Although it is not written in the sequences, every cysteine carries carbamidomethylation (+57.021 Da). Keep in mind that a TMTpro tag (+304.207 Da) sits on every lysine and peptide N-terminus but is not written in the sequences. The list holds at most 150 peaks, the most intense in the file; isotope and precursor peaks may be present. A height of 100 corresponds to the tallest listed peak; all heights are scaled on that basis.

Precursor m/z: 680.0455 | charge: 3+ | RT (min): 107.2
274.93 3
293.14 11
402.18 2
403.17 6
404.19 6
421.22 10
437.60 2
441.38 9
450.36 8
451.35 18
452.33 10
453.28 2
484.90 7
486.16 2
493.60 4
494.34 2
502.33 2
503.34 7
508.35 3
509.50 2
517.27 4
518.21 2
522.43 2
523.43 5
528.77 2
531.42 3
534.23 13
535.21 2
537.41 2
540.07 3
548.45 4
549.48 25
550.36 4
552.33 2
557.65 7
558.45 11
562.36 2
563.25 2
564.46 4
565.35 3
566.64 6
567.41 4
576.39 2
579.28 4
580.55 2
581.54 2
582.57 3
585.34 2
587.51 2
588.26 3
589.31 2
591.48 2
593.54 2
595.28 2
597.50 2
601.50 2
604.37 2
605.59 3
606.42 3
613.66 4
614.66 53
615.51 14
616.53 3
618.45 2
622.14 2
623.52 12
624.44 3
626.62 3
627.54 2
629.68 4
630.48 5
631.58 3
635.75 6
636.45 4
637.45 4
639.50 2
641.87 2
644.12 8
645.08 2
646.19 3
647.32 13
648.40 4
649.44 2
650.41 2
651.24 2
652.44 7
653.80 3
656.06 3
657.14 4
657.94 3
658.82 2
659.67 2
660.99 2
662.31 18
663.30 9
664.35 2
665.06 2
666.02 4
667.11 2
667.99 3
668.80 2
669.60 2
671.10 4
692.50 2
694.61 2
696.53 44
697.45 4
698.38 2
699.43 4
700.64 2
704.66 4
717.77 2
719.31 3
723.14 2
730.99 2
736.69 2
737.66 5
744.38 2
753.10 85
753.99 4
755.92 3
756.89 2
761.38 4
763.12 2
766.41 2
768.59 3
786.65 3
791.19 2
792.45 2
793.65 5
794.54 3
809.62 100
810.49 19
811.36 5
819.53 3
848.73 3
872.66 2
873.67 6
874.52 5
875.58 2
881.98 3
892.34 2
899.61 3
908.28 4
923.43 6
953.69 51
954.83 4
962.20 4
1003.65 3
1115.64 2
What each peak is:
293.14 y2
421.22 y3
450.36 b6++
503.34 b2
534.23 y4
535.21 y4 isotope
549.48 b8-H2O++
558.45 b8++
614.66 b9++
647.32 y5
648.40 y5 isotope
696.53 b10++
699.43 b4
753.10 b11++
809.62 b12++
899.61 b6
923.43 y7
953.69 b14++
Putative IDs:
#1 VVPVSLSELYLLQCN (fairly high)
Molecular formula: C86[13C]7H153N19[15N]2O27S
Matched intensity: 48%
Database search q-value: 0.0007
From protein: Protein TANC1 (TANC1, Q9C0D5)
Location: 728-742
Precursor neutral mass: 2037.115 Da
Termini: one end was not made by the enzyme
Residues the ladder does not order: V1-V2, P3-V4, S5-L6, S7-E8

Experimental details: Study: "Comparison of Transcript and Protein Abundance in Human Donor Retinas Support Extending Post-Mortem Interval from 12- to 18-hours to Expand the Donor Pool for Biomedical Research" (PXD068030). The biological material was derived from Homo sapiens. Sample conditions: material: retina (macular punch inferior to fovea); mixed in multiplex: post-mortem interval 12 h and 18 h, 7 donors; fraction: high pH fraction 31% acetonitrile. Digest: trypsin. Instrument: Orbitrap Eclipse; fragmentation: CID. Fragments were measured at unit resolution, so match them within 0.5 m/z.